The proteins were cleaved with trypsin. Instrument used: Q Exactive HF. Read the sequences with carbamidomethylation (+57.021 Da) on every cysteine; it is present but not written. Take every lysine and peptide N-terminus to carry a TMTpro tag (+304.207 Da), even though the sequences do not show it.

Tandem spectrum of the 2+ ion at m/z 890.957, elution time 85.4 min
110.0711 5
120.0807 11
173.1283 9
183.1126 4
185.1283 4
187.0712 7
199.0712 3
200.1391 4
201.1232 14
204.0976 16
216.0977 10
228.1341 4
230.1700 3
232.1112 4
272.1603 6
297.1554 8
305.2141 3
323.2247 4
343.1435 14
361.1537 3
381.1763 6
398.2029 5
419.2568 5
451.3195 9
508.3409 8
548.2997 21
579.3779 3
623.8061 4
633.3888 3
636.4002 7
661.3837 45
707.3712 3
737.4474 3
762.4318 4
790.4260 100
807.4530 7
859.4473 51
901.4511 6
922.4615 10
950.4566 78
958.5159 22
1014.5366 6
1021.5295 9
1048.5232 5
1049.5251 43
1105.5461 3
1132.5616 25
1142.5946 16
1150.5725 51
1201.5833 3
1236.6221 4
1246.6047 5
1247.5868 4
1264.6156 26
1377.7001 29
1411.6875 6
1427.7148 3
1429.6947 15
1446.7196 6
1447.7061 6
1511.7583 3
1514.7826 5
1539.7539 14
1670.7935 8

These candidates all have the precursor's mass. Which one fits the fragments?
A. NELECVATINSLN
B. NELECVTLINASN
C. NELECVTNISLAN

Option C. Number of matched b and y ions: 6 for A, 7 for B and 10 for C.

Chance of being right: 99%
Fragment annotation:
ion	m/z
int. VT-CO	173.1283
int. VT-H2O	183.1126
int. LA	185.1283
y(2)-NH3	187.0712
int. NI-CO	200.1391
int. VT	201.1232
y(2)	204.0976
int. TN	216.0977
int. NI	228.1341
int. SLA	272.1603
tag ion	305.2141
int. CVT-H2O	343.1435
int. CVT	361.1537
b(1)	419.2568
b(2)	548.2997
a(3)	633.3888
b(3)	661.3837
a(4)	762.4318
b(4)	790.4260
a(5)	922.4615
b(5)	950.4566
a(6)	1021.5295
b(6)	1049.5251
b(7)-H2O	1132.5616
b(7)	1150.5725
a(8)	1236.6221
b(8)-H2O	1246.6047
b(8)-NH3	1247.5868
b(8)	1264.6156
b(9)	1377.7001
b(10)-H2O	1446.7196
b(10)-NH3	1447.7061